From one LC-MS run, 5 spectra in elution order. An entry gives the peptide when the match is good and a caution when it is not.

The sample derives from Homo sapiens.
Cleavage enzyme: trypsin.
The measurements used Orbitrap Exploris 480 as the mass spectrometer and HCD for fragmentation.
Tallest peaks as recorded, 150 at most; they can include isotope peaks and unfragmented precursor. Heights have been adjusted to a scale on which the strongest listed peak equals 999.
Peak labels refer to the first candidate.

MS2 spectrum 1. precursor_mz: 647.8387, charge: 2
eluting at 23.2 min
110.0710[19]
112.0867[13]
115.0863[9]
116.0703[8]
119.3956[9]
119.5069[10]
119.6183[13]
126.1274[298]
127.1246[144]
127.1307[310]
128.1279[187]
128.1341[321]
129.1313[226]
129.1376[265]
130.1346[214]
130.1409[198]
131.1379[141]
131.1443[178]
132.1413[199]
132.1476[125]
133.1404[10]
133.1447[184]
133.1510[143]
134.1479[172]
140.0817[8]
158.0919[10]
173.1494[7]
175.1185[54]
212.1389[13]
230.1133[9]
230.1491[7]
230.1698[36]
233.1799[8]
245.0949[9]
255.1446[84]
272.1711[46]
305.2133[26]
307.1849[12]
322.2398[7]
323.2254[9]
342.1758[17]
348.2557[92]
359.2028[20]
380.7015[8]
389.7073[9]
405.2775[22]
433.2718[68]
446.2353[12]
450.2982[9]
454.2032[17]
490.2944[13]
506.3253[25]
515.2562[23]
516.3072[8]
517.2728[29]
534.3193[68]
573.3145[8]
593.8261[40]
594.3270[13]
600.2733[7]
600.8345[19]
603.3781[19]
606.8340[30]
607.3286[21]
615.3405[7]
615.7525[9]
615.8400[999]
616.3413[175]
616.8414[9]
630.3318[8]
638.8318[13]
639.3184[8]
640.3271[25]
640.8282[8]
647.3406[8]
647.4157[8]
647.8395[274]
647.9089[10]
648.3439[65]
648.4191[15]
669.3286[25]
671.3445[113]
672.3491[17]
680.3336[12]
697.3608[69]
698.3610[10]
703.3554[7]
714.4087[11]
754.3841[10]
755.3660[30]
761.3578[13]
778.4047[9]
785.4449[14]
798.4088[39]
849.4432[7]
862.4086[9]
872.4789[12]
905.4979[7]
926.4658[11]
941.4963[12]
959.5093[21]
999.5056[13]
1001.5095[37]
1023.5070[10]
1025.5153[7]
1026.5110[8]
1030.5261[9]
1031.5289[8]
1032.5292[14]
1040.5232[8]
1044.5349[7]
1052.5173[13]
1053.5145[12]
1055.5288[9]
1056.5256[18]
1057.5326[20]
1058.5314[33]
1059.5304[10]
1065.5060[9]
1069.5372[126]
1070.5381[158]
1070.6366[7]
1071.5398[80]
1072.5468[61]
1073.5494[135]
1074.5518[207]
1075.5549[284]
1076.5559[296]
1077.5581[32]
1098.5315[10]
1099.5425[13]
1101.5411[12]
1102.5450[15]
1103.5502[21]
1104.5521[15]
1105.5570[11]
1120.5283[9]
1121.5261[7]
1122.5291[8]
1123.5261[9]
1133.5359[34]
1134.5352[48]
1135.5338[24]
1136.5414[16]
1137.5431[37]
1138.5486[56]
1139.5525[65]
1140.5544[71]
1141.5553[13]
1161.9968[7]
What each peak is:
- imm R-NH3, 112.0867
- reporter, 126.1274
- reporter, 127.1246
- reporter, 127.1307
- reporter, 128.1279
- reporter, 128.1341
- reporter, 129.1313
- reporter, 129.1376
- reporter, 130.1346
- reporter, 130.1409
- reporter, 131.1379
- reporter, 131.1443
- reporter, 132.1413
- reporter, 132.1476
- reporter, 133.1404
- reporter, 133.1447
- reporter, 133.1510
- reporter, 134.1479
- y1-NH3, 158.0919
- y1, 175.1185
- y2-NH3, 255.1446
- y2, 272.1711
- whole tag, 305.2133
- y3-NH3, 342.1758
- y3, 359.2028
- a1, 405.2775
- b1, 433.2718
- y4, 446.2353
- a2, 506.3253
- b2-H2O, 516.3072
- y5, 517.2728
- b2, 534.3193
- a3, 603.3781
- prec-CH4SO(2+), 615.8400
- prec-CH4SO(2+) M+1, 616.3413
- prec-CH4SO(2+) M+2, 616.8414
- prec-H2O(2+), 638.8318
- prec(2+), 647.8395
- prec(2+) M+1, 648.3439
- y7-CH4SO, 697.3608
- y7-CH4SO M+1, 698.3610
- b4-CH4SO, 714.4087
- y7, 761.3578
- b4, 778.4047
- b5-CH4SO, 785.4449
- y8-CH4SO, 798.4088
- b5, 849.4432
- y8, 862.4086
- b6-CH4SO, 872.4789
- b7-CH4SO, 959.5093
- b7, 1023.5070
- b8-H2O, 1102.5450
Match: [+304.2071]-QTPM[+15.9949]ASSPR (likely); alternatively [+304.2071]-QTP[+15.9949]MASSPR (unlikely)
Protein match: Heterochromatin protein 1-binding protein 3 (HP1BP3, Q5SSJ5)
Position in protein: 150-158
Precursor neutral mass: 1293.663 Da

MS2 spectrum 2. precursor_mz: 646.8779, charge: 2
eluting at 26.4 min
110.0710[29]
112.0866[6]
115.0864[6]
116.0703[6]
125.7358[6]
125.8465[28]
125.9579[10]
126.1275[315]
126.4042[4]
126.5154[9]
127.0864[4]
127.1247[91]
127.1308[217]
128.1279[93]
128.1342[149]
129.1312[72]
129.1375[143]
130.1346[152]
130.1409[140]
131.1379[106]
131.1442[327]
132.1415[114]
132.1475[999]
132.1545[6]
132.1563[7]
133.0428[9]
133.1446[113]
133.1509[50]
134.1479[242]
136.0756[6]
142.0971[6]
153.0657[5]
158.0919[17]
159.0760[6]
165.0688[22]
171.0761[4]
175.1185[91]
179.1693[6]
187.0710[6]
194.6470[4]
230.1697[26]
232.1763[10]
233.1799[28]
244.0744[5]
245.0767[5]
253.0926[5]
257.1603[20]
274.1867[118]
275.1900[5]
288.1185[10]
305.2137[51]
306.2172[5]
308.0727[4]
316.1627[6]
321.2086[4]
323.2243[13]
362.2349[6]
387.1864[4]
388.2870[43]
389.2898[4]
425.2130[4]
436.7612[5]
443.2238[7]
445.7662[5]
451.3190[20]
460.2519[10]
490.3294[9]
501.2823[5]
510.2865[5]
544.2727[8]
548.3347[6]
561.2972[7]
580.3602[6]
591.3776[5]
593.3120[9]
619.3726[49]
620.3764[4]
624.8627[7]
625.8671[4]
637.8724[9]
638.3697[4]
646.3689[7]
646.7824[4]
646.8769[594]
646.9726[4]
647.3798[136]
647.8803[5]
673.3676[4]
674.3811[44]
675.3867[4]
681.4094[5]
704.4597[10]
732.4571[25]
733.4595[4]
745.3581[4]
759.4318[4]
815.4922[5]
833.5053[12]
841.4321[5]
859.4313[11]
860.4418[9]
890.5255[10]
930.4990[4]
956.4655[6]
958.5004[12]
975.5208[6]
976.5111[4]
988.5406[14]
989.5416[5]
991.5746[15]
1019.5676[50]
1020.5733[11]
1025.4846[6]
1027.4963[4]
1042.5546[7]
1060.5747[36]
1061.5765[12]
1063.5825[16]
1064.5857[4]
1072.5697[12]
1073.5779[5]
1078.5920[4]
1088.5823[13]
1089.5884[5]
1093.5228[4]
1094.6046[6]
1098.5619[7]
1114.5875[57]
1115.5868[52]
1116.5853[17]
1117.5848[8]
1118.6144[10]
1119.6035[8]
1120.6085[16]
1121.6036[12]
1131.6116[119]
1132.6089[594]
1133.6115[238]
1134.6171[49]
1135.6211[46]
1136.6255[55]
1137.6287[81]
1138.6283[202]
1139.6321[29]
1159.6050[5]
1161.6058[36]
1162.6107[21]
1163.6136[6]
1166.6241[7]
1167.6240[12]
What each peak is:
- imm R-NH3, 112.0866
- reporter, 126.1275
- reporter, 127.1247
- reporter, 127.1308
- reporter, 128.1279
- reporter, 128.1342
- reporter, 129.1312
- reporter, 129.1375
- reporter, 130.1346
- reporter, 130.1409
- reporter, 131.1379
- reporter, 131.1442
- reporter, 132.1415
- reporter, 132.1475
- reporter, 132.1545
- reporter, 133.1446
- reporter, 133.1509
- reporter, 134.1479
- y1-NH3, 158.0919
- y1, 175.1185
- y2-NH3, 257.1603
- y2, 274.1867
- y2 M+1, 275.1900
- int TGE, 288.1185
- whole tag, 305.2137
- whole tag M+1, 306.2172
- int TGEV, 387.1864
- b6-H2O(2+), 436.7612
- y4-NH3, 443.2238
- b6(2+), 445.7662
- y4, 460.2519
- b2, 490.3294
- b7-H2O(2+), 501.2823
- b7(2+), 510.2865
- y5-NH3, 544.2727
- y5, 561.2972
- a3, 591.3776
- b3, 619.3726
- b3 M+1, 620.3764
- prec-H2O(2+), 637.8724
- prec-H2O(2+) M+1, 638.3697
- prec(2+), 646.8769
- prec(2+) M+1, 647.3798
- prec(2+) M+2, 647.8803
- y6, 674.3811
- y6 M+1, 675.3867
- a4, 704.4597
- b4, 732.4571
- b4 M+1, 733.4595
- b5-H2O, 815.4922
- b5, 833.5053
- b6, 890.5255
- a7, 991.5746
- b7, 1019.5676
- b7 M+1, 1020.5733
Match: [+304.2071]-KGEITGEVR (possible); alternatively K[+304.2071]GEITGEVR (unlikely); alternatively K[+304.2071]GELTGEVR (unlikely)
Precursor neutral mass: 1291.741 Da

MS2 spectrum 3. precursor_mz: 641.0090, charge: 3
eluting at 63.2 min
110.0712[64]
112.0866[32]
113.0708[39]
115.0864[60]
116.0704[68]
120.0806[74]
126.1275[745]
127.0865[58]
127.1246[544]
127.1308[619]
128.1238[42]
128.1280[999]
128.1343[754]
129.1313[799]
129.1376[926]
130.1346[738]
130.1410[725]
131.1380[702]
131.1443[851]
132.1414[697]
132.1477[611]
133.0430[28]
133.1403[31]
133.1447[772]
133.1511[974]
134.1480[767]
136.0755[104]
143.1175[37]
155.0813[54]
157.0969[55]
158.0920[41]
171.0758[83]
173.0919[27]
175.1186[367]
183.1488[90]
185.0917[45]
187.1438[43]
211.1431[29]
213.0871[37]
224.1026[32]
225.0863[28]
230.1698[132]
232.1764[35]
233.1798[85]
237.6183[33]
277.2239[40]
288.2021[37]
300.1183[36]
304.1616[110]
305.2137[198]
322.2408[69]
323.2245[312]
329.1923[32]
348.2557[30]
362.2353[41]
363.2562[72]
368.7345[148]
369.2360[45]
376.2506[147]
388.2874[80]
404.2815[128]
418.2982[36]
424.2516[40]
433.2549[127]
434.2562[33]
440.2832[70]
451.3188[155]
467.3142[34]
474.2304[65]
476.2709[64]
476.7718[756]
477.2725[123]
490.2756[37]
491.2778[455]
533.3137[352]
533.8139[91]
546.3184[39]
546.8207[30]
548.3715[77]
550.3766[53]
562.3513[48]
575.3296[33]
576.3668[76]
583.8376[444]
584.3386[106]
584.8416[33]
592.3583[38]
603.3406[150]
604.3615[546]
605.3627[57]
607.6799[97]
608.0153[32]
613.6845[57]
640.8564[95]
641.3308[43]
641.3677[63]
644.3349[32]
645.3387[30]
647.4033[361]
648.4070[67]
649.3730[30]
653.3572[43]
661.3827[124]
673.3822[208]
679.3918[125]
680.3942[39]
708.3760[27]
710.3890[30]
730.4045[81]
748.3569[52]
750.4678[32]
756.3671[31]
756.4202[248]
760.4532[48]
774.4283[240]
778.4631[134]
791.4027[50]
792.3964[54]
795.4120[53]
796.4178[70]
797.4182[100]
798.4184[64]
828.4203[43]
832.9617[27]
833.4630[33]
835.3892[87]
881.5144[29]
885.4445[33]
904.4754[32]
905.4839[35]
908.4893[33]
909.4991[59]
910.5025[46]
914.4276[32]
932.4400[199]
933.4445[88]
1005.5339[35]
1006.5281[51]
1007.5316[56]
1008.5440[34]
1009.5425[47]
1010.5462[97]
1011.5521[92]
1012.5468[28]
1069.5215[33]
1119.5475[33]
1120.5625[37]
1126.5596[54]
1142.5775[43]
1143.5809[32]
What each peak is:
- imm R-NH3, 112.0866
- reporter, 126.1275
- reporter, 127.1246
- reporter, 127.1308
- reporter, 128.1238
- reporter, 128.1280
- reporter, 128.1343
- reporter, 129.1313
- reporter, 129.1376
- reporter, 130.1346
- reporter, 130.1410
- reporter, 131.1380
- reporter, 131.1443
- reporter, 132.1414
- reporter, 132.1477
- reporter, 133.1403
- reporter, 133.1447
- reporter, 133.1511
- reporter, 134.1480
- y1-NH3, 158.0920
- y1, 175.1186
- whole tag, 305.2137
- y3, 329.1923
- b1, 404.2815
- b3, 592.3583
- b4-H2O, 661.3827
- b4, 679.3918
- b4 M+1, 680.3942
- y8, 748.3569
- a5, 750.4678
- b5-H2O, 760.4532
- b5, 778.4631
- y9, 835.3892
- y10-H2O, 914.4276
- y10, 932.4400
- y10 M+1, 933.4445
- y12, 1142.5775
- y12 M+1, 1143.5809
Match: [+304.2071]-VTSSVPLPSGSTSSPGR with an M+1 precursor (probable)
Matched intensity: 59%
Protein match: Sorting nexin-17 (SNX17, Q15036)
Position in protein: 323-339
Precursor neutral mass: 1920.005 Da (M+1 peak)
Residues whose order the peaks leave open: T2-S3, P6-L7, G10-S14, P15-G16

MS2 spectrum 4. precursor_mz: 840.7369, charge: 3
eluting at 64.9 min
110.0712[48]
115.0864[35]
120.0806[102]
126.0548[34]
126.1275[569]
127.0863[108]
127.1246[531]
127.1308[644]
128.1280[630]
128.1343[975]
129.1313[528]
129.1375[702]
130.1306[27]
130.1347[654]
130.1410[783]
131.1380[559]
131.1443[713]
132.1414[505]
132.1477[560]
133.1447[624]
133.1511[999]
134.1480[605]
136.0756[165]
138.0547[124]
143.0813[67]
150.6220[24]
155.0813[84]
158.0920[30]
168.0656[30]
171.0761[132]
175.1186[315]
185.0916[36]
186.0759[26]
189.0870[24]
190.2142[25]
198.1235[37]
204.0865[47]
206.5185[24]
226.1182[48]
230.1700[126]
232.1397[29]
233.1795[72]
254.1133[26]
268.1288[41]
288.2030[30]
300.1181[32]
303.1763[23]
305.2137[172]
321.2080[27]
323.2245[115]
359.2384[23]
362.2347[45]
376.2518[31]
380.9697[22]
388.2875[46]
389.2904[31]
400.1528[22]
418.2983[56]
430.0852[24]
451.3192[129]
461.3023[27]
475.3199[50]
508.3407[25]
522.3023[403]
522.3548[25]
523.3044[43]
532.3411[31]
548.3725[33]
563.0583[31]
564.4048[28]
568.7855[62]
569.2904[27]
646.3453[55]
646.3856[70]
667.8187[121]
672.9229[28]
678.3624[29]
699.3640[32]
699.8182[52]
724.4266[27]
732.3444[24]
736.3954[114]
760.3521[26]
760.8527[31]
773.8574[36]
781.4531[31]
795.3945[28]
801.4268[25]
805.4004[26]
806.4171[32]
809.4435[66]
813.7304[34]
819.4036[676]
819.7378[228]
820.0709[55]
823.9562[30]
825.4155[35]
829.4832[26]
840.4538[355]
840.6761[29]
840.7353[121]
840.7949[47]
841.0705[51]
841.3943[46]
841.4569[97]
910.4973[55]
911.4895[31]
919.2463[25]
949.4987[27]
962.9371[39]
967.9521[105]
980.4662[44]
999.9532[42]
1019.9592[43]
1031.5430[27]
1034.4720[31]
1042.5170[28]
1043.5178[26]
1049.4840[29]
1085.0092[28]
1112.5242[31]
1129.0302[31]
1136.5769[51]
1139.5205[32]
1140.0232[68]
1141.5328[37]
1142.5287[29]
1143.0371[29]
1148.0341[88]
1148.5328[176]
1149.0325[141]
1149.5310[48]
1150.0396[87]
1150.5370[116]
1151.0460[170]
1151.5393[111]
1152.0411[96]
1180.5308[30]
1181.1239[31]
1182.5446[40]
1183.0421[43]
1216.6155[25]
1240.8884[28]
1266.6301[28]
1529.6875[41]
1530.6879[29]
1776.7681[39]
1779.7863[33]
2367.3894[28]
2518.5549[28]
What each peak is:
- reporter, 126.1275
- reporter, 127.1246
- reporter, 127.1308
- reporter, 128.1280
- reporter, 128.1343
- reporter, 129.1313
- reporter, 129.1375
- reporter, 130.1306
- reporter, 130.1347
- reporter, 130.1410
- reporter, 131.1380
- reporter, 131.1443
- reporter, 132.1414
- reporter, 132.1477
- reporter, 133.1447
- reporter, 133.1511
- reporter, 134.1480
- imm Y, 136.0756
- y1-NH3, 158.0920
- y1, 175.1186
- y2, 288.2030
- whole tag, 305.2137
- y3, 359.2384
- b1, 418.2983
- y4, 522.3023
- y4 M+1, 523.3044
- b2, 532.3411
- y9(2+), 568.7855
- y9(2+) M+1, 569.2904
- b3, 646.3856
- y11-CH4SO(2+), 667.8187
- y11(2+), 699.8182
- y6, 736.3954
- a4, 781.4531
- b4, 809.4435
- prec-CH4SO(3+), 819.4036
- prec-CH4SO(3+) M+1, 819.7378
- prec-CH4SO(3+) M+2, 820.0709
- prec(3+), 840.7353
- prec(3+) M+1, 841.0705
- b5, 910.4973
- y8, 980.4662
- b14(2+), 999.9532
- y9, 1136.5769
Match: [+304.2071]-INNYTPDM[+15.9949]N[+0.9840]REDVDYAIR (probable)
Precursor error: -1.4 ppm
Matched intensity: 72%
Protein match: Macrophage metalloelastase (MMP12, P39900)
Position in protein: 118-135
Precursor neutral mass: 2519.189 Da
Residues whose order the peaks leave open: P6-D7, M8-N9, E11-D12, V13-D14

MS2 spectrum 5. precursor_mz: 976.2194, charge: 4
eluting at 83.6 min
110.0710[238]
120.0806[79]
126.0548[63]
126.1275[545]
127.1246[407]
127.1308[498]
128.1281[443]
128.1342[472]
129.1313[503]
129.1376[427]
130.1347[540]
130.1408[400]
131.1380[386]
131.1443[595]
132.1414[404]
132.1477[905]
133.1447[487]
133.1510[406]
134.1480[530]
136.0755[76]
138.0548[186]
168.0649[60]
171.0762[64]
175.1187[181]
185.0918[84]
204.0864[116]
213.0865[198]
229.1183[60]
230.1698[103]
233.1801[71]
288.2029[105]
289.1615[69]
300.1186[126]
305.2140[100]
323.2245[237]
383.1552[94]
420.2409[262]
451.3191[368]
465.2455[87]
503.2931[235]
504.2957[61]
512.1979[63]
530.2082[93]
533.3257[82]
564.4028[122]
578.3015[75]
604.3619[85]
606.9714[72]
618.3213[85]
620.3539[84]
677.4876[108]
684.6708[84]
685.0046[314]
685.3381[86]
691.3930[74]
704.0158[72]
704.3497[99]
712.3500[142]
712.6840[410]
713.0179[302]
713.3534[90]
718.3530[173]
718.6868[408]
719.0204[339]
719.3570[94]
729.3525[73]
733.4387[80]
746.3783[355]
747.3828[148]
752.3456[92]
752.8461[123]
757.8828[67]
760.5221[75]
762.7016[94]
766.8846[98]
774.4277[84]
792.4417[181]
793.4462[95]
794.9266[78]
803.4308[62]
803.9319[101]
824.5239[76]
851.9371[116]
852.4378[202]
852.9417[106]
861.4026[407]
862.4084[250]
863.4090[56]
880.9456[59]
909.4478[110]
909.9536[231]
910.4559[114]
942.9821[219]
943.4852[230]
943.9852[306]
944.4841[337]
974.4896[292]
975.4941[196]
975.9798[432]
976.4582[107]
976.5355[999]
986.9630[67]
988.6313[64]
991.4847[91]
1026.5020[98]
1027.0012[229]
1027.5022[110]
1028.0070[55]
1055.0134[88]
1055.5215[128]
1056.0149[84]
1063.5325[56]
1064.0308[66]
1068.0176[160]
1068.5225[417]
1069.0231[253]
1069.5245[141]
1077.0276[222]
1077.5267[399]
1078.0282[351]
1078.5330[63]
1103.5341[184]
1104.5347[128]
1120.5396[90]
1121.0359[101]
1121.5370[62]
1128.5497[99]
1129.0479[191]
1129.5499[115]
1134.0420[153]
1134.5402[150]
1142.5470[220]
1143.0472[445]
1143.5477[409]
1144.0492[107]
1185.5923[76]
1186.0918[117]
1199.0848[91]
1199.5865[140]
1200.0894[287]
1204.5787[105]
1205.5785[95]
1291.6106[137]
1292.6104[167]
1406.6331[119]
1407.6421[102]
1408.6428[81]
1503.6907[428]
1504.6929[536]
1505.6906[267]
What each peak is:
- imm H, 110.0710
- reporter, 126.1275
- reporter, 127.1246
- reporter, 127.1308
- reporter, 128.1281
- reporter, 128.1342
- reporter, 129.1313
- reporter, 129.1376
- reporter, 130.1347
- reporter, 130.1408
- reporter, 131.1380
- reporter, 131.1443
- reporter, 132.1414
- reporter, 132.1477
- reporter, 133.1447
- reporter, 133.1510
- reporter, 134.1480
- imm Y, 136.0755
- y1, 175.1187
- y2, 289.1615
- int PDS, 300.1186
- whole tag, 305.2140
- b1, 420.2409
- y4, 503.2931
- y4 M+1, 504.2957
- int PDSTE, 530.2082
- b2, 533.3257
- b8(2+), 578.3015
- b3, 604.3619
- y5, 618.3213
- b15(3+), 684.6708
- b15(3+) M+1, 685.0046
- b15(3+) M+2, 685.3381
- b4, 691.3930
- b16(3+), 718.3530
- b16(3+) M+1, 718.6868
- b16(3+) M+2, 719.0204
- b16(3+) M+3, 719.3570
- y6-NH3, 729.3525
- y6, 746.3783
- y6 M+1, 747.3828
- y13(2+), 752.3456
- y13(2+) M+1, 752.8461
- b5-H2O, 774.4277
- b5, 792.4417
- b5 M+1, 793.4462
- b12(2+), 851.9371
- b12(2+) M+1, 852.4378
- b12(2+) M+2, 852.9417
- y7, 861.4026
- y7 M+1, 862.4084
- y7 M+2, 863.4090
- b13(2+), 909.4478
- b13(2+) M+1, 909.9536
- b13(2+) M+2, 910.4559
- y8, 974.4896
- y8 M+1, 975.4941
- b15(2+), 1026.5020
- b15(2+) M+1, 1027.0012
- b15(2+) M+2, 1027.5022
- b15(2+) M+3, 1028.0070
- b16-H2O(2+), 1068.0176
- b16-NH3(2+), 1068.5225
- b16-NH3(2+) M+1, 1069.0231
- b16-NH3(2+) M+2, 1069.5245
- b16(2+), 1077.0276
- b16(2+) M+1, 1077.5267
- b16(2+) M+2, 1078.0282
- b16(2+) M+3, 1078.5330
- y9, 1103.5341
- y9 M+1, 1104.5347
- b17-NH3(2+), 1134.0420
- b17-NH3(2+) M+1, 1134.5402
- b17(2+), 1142.5470
- b17(2+) M+1, 1143.0472
- b17(2+) M+2, 1143.5477
- b17(2+) M+3, 1144.0492
- b18(2+), 1199.0848
- b18(2+) M+1, 1199.5865
- b18(2+) M+2, 1200.0894
- y10, 1204.5787
- y10 M+1, 1205.5785
- y11, 1291.6106
- y11 M+1, 1292.6104
- y12, 1406.6331
- y12 M+1, 1407.6421
- y12 M+2, 1408.6428
- y13, 1503.6907
- y13 M+1, 1504.6929
- y13 M+2, 1505.6906
Match: [+304.2071]-DIASTPHELYRN[+0.9840]DYATMLPDSTEIDQDTINR with an M+2 precursor (probable)
Matched intensity: 72%
Protein match: Collagen alpha-2(VI) chain (COL6A2, P12110)
Position in protein: 203-233
Precursor neutral mass: 3900.848 Da (M+2 peak)
Residues whose order the peaks leave open: P6-E8, L9-N12, Y14-A15, T28-I29